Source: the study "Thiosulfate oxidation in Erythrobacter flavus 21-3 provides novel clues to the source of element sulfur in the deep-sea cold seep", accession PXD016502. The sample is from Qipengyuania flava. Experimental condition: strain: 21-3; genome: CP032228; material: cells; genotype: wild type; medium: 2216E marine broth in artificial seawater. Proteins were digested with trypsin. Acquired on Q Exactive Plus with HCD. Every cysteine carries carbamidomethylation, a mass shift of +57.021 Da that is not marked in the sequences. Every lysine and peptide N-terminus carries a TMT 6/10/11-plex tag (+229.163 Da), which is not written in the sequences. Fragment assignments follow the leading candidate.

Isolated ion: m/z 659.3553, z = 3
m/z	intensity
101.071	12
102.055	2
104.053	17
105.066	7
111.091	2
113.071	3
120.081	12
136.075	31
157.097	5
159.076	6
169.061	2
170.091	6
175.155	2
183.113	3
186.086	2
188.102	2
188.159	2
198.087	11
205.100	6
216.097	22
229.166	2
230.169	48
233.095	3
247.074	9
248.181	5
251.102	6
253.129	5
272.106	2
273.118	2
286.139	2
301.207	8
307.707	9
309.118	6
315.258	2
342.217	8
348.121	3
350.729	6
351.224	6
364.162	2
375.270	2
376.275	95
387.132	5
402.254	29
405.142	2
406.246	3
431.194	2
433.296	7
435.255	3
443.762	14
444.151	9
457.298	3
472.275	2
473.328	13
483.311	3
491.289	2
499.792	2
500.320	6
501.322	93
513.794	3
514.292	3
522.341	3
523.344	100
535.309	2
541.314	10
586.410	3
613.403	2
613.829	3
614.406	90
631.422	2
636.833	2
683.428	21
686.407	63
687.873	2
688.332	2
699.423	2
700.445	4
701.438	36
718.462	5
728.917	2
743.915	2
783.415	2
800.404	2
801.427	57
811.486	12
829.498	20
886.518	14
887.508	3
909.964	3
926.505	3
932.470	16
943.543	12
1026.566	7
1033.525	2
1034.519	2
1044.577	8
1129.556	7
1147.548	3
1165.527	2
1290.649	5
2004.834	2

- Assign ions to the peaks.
  376.275 y(1), 523.344 y(2), 686.407 y(3), 801.427 y(4), 932.470 y(5), 1033.525 y(6), 301.207 b(1), 402.254 b(2), 501.322 b(3), 614.406 b(4), 701.438 b(5), 829.498 b(6), 886.518 b(7), 943.543 b(8), 1290.649 b(11), 783.415 y(4)-H2O, 1129.556 y(8)-H2O, 483.311 b(3)-H2O, 683.428 b(5)-H2O, 811.486 b(6)-H2O, 926.505 b(8)-NH3, 473.328 a(3), 586.410 a(4), 159.076 GT internal, 186.086 QG internal, 188.102 SQ-CO internal, 198.087 SQ-H2O internal, 205.100 TM-CO internal, 216.097 SQ internal, 233.095 TM internal, 247.074 MD internal, 273.118 SQG internal, 348.121 TMD internal, 405.142 GTMD internal, 101.071 imm. Q, 104.053 imm. M, 120.081 imm. F, 136.075 imm. Y, 230.169 whole tag

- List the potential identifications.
  ATVLSQGGTMDYFK (near certain)

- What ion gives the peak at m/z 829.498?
  The peak at m/z 829.498 is assigned to b(6), which represents the first 6 residues (ATVLSQ), charge 1+.